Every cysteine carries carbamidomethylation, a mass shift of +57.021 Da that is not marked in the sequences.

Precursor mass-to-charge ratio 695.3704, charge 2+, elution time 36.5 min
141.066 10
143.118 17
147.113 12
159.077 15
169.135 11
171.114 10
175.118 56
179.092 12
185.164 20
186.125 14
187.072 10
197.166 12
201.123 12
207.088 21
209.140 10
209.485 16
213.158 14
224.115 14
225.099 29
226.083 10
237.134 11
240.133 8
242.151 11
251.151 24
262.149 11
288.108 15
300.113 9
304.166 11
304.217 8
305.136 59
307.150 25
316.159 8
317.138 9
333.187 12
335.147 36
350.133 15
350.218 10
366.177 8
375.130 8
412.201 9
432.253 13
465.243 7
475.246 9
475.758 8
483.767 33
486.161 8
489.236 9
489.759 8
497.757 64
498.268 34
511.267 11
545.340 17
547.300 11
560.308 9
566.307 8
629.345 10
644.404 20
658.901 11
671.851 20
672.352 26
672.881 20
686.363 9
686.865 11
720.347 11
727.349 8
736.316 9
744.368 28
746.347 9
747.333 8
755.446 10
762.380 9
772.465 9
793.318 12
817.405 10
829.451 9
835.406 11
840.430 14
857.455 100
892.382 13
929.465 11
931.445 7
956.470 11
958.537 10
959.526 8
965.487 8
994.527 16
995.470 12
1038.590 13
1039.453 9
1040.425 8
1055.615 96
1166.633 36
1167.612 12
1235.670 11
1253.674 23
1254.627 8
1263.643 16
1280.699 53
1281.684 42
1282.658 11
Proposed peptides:
* HS(-h2o)QPWQVLVASR	fair, 75%
Ions assigned: 175.12 = y1, 179.09 = a2, 207.09 = b2, 262.15 = y2, 307.15 = a3, 316.16 = y3-17, 317.14 = b3-18, 333.19 = y3, 335.15 = b3, 432.25 = y4, 511.27 = internal-PWQV, 545.34 = y5, 644.40 = y6, 686.36 = precursor-18(2+), 686.87 = precursor-17(2+), 746.35 = b6, 755.45 = y7-17, 772.47 = y7, 958.54 = y8, 1038.59 = y9-17, 1055.62 = y9, 1166.63 = y10-17, 1235.67 = y11-17

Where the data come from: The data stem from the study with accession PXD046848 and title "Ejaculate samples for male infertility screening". The sample was taken from Homo sapiens. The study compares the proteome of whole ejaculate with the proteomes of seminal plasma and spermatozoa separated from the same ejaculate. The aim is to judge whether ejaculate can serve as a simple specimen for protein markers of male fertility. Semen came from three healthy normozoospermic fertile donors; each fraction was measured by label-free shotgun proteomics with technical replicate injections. Cleavage enzyme: trypsin. Instrument = Q Exactive HF.